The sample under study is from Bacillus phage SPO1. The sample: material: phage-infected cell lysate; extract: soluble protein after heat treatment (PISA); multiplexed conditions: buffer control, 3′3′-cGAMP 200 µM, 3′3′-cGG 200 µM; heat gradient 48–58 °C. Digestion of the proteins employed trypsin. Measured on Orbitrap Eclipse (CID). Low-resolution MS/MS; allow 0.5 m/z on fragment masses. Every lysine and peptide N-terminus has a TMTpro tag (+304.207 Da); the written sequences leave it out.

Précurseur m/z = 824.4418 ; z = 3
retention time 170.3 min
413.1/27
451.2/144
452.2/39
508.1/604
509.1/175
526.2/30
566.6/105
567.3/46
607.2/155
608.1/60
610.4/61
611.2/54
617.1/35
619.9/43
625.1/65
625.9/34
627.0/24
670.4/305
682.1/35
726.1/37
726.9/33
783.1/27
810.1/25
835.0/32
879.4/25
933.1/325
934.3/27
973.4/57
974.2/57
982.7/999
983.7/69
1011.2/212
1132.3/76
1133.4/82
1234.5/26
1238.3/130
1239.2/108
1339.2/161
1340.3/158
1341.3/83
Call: W[+31.9898]EEGGETLTPSLDLVGK (35%)
Precursor neutral mass: 2470.304 Da
Assignments:
451.2	y1
452.2	y1 13C
508.1	y2
509.1	y2 13C
566.6	y8^2
607.2	y3
608.1	y3 13C
617.1	y9^2
619.9	b8^2
670.4	b9^2
933.1	b14^2
973.4	b15-H2O^2
982.7	b15^2
1011.2	b16^2
1132.3	y8
1238.3	b8
1239.2	b8 13C
1339.2	b9
1340.3	b9 13C